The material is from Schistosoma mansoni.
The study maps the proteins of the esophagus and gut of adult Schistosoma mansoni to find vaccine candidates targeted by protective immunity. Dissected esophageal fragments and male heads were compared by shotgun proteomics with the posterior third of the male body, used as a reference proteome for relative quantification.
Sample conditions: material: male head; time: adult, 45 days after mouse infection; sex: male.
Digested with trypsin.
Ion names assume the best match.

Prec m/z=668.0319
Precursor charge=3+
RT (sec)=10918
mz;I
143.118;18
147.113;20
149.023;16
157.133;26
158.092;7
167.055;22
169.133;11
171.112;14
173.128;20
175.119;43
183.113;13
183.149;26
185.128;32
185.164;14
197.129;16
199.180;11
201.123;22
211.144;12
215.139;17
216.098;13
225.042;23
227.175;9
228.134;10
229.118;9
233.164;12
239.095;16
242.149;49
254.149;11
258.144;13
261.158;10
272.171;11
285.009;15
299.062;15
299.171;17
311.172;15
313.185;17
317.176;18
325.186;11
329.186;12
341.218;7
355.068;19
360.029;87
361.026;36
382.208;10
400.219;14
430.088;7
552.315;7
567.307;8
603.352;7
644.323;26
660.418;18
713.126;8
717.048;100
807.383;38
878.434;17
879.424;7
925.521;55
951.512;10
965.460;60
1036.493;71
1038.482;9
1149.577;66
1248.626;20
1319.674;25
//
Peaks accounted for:
- 175.119: y1 +R
- 644.323: y6
- 807.383: y7 +Y
- 878.434: y8 +A
- 965.460: y9 +S
- 1036.493: y10 +A
- 1149.577: y11 +I
- 1248.626: y12 +V
- 1319.674: y13 +A
- 185.128: b2 +LA
- 242.149: b3 +G
- 158.092: y1-NH3
- 552.315: b7-H2O
- 157.133: a2
- 216.098: internal SGA
- 258.144: internal GLS
- 313.185: internal GALA
Peptide matches:
1) LAGLSGALAVIASAYGAHGFR: high
Mods: none; Molecular formula: C91H144N26O25; Calculated mass: 2001.0796 Da; Error: -2.9 ppm; Explained intensity: 38%; Backbone bonds with an ion: 11 of 20; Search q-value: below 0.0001; Protein match: Transmembrane protein 256 homolog (G4VS51); Residues: 41-61; Precursor neutral mass: 2001.074 Da